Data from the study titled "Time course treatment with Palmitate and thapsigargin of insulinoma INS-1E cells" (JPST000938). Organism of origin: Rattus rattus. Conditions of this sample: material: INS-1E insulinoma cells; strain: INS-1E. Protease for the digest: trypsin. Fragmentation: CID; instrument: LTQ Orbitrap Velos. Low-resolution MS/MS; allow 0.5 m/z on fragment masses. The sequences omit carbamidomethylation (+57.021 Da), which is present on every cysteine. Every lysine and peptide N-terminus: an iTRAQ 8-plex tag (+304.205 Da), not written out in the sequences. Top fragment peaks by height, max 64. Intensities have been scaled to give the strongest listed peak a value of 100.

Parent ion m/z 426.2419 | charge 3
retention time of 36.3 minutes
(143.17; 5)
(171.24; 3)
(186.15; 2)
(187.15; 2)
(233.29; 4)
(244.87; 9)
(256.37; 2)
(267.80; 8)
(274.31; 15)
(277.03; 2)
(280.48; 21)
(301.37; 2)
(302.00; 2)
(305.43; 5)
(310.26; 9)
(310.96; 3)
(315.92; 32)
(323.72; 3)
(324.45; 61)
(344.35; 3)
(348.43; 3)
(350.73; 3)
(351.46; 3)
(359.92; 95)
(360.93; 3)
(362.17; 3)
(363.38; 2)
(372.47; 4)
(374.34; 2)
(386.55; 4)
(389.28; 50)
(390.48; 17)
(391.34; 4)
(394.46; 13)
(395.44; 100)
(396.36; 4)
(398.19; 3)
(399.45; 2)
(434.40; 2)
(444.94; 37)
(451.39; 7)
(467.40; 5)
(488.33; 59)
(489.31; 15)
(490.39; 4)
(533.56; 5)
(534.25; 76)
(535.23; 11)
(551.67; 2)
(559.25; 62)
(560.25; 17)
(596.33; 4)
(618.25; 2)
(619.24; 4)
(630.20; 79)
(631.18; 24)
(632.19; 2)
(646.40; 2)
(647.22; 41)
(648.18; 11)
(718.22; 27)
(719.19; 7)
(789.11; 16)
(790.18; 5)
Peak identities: {"274.31": "y2", "389.28": "y3", "488.33": "y4", "244.87": "y4(2+)", "559.25": "y5", "280.48": "y5(2+)", "630.20": "y6", "315.92": "y6(2+)", "534.25": "b2", "267.80": "b2(2+)", "647.22": "b3", "718.22": "b4", "359.92": "b4(2+)", "395.44": "b5(2+)", "444.94": "b6(2+)", "390.48": "y3 13C", "489.31": "y4 13C", "535.23": "b2 13C", "560.25": "y5 13C", "631.18": "y6 13C", "648.18": "b3 13C", "719.19": "b4 13C"}
Assignment: NDLAAVDVR
Estimated confidence: 0.99
PTMs: only the fixed ones | Molecular formula: C47[13C]7H93N16[15N]O18 | Mass error: -4.0 ppm | Share of listed intensity explained: 78% | Backbone bonds with an ion: 6 of 8 | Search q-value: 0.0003 | Order not shown by the fragments: N1-D2, V8-R9